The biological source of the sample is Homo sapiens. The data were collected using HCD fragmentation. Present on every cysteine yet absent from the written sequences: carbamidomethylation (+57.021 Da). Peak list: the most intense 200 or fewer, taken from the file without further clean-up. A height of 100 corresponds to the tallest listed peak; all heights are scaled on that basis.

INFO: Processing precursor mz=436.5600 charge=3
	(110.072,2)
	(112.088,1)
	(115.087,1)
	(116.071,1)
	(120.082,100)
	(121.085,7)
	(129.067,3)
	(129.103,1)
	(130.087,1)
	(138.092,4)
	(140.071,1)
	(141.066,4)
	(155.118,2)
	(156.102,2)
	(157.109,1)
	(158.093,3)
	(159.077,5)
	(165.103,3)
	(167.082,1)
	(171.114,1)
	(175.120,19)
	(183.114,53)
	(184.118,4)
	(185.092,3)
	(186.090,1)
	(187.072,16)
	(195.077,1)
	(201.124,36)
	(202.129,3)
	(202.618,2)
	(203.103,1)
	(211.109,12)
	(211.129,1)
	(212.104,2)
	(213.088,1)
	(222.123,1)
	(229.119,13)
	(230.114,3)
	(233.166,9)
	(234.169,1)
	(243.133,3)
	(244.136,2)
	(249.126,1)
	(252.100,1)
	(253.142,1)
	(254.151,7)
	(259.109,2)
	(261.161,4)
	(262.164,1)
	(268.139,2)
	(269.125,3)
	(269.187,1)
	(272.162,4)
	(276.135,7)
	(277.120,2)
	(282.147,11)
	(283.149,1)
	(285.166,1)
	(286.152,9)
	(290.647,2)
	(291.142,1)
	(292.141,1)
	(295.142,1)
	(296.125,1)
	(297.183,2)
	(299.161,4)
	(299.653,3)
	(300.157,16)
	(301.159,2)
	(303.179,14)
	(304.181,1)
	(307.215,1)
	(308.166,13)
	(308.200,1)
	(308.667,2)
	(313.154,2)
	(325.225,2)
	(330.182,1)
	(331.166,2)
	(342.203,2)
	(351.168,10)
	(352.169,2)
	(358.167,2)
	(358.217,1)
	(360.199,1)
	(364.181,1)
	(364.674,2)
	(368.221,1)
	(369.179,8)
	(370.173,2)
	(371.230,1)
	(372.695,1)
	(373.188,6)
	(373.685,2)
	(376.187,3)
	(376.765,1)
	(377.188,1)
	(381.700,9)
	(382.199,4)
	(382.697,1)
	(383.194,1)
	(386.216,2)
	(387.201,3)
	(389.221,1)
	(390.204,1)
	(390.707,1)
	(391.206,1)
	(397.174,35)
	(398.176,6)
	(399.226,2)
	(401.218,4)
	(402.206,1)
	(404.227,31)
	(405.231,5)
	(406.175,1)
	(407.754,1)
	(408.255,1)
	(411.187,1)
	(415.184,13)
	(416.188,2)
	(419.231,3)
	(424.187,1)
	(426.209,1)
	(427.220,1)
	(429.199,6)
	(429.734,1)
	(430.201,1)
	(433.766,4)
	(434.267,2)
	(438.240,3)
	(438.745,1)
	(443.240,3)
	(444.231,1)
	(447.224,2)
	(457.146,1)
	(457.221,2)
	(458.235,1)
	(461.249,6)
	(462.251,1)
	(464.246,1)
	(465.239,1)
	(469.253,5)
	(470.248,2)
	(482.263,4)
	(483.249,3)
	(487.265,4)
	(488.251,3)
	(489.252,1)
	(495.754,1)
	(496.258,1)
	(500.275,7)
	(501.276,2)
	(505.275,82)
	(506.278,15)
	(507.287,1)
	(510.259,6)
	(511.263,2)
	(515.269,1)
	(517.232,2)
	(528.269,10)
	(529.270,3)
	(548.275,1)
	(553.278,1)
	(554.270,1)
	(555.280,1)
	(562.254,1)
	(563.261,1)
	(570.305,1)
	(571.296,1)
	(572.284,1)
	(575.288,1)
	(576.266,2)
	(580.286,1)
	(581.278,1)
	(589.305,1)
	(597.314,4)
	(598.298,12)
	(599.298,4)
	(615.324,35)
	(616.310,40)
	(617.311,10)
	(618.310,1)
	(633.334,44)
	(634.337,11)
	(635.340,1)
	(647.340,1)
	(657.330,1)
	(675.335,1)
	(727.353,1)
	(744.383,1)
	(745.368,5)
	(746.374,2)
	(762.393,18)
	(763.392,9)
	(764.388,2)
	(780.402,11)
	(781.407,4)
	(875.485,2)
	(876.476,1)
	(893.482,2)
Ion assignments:
ion	m/z
y1+ +R	175.120
y2+ +Q	303.179
y3+ +T	404.227
y3++	202.618
y4+ +T	505.275
y4++	253.142
y5+ +Q	633.334
y6+ +F	780.402
y7+ +L	893.482
b2+ +EV	229.119
b3+ +A	300.157
b4+ +D	415.184
b5+ +L	528.269
b6+ +F	675.335
y1-H2O+	157.109
y1-NH3+	158.093
y2-H2O+	285.166
y2-NH3+	286.152
y3-H2O+	386.216
y3-NH3+	387.201
y4-H2O+	487.265
y4-NH3+	488.251
y5-H2O+	615.324
y5-NH3+	616.310
y5-H2O++	308.166
y6-H2O+	762.393
y6-H2O++	381.700
y7-H2O+	875.485
y7-H2O++	438.240
y8-H2O++	495.754
b2-H2O+	211.109
b3-H2O+	282.147
b4-H2O+	397.174
b5-H2O+	510.259
b6-H2O+	657.330
a2+	201.124
a3+	272.162
a5+	500.275
a6+	647.340
internal-AD-CO	159.077
internal-VA	171.114
internal-TT-H2O	185.092
internal-AD	187.072
internal-TT	203.103
internal-QT-H2O	212.104
internal-QT	230.114
internal-LF-CO	233.166
internal-LF	261.161
internal-FQ	276.135
internal-DLF	376.187
internal-LFQ	389.221
internal-VADL	399.226
internal-ADLF	447.224
imm R-NH3	112.088
imm F	120.082
imm F M+1	121.085
a2+ M+1	202.129
internal-LF-CO M+1	234.169
internal-LF M+1	262.164
b3-H2O+ M+1	283.149
b3+ M+1	301.159
y2+ M+1	304.181
y5-H2O++ M+1	308.667
internal-DLF M+1	377.188
y6-H2O++ M+1	382.199
y6-H2O++ M+2	382.697
b4-H2O+ M+1	398.176
y3+ M+1	405.231
b4+ M+1	416.188
y7-H2O++ M+1	438.745
y4-NH3+ M+1	489.252
y8-H2O++ M+1	496.258
a5+ M+1	501.276
y4+ M+1	506.278
y4+ M+2	507.287
b5-H2O+ M+1	511.263
b5+ M+1	529.270
y5-NH3+ M+1	617.311
y5-NH3+ M+2	618.310
y5+ M+1	634.337
y5+ M+2	635.340
y6-H2O+ M+1	763.392
y6+ M+1	781.407
Proposed sequence: EVADLFQTTQR 0.99
Modified residues: none
Calculated mass: 1306.6517 Da
Precursor error: +4.9 ppm
Explained intensity: 74%
Observed mass: 1306.658 Da